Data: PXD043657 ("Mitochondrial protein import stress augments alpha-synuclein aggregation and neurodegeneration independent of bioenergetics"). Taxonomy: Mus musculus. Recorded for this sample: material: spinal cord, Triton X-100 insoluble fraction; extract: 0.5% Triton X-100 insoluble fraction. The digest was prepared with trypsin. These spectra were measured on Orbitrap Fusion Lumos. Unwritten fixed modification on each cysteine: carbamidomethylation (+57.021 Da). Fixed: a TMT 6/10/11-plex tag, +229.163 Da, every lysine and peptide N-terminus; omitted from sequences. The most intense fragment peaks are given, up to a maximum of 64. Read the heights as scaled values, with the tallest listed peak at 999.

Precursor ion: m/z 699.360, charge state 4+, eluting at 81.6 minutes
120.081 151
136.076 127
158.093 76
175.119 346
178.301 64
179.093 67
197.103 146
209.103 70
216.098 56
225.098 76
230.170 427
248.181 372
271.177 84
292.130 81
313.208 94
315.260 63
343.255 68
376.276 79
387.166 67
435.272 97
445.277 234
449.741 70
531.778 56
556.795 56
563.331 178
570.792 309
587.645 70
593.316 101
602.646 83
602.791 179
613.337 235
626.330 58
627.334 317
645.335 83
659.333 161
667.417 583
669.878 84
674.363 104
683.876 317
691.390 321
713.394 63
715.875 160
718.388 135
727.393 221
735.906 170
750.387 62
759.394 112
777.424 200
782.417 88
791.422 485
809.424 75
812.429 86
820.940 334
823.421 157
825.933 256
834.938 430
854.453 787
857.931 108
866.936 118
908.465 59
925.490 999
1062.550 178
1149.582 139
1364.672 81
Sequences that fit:
1) M(ox)WENRQNLLSQSHAYQQFLR, almost certain, 99%
Modifications: oxidation on M1
Monoisotopic mass: 2793.3972 Da
Cleavages seen: 12 of 19
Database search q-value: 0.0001
Protein's organism: Mus musculus
Observed mass: 2793.411 Da
Order not fixed by the main ion series: M1-N7, F18-L19
Assignments: [(120.081, "imm(F)"), (136.076, "imm(Y)"), (158.093, "y_1-NH3"), (175.119, "y_1"), (197.103, "internal SH-CO"), (209.103, "internal HA"), (216.098, "internal SQ"), (225.098, "internal SH"), (230.170, "tag ion"), (271.177, "y_2-NH3"), (292.130, "internal YQ"), (435.272, "y_3"), (531.778, "y_8++"), (563.331, "y_4"), (602.791, "b_7++"), (659.333, "b_8++"), (674.363, "y_5-NH3"), (691.390, "y_5"), (715.875, "b_9++"), (750.387, "b_10-H2O++"), (759.394, "b_10++"), (823.421, "b_11++"), (854.453, "y_6"), (857.931, "b_12-H2O++"), (866.936, "b_12++"), (908.465, "y_7-NH3"), (925.490, "y_7"), (1062.550, "y_8"), (1149.582, "y_9"), (1364.672, "y_11")]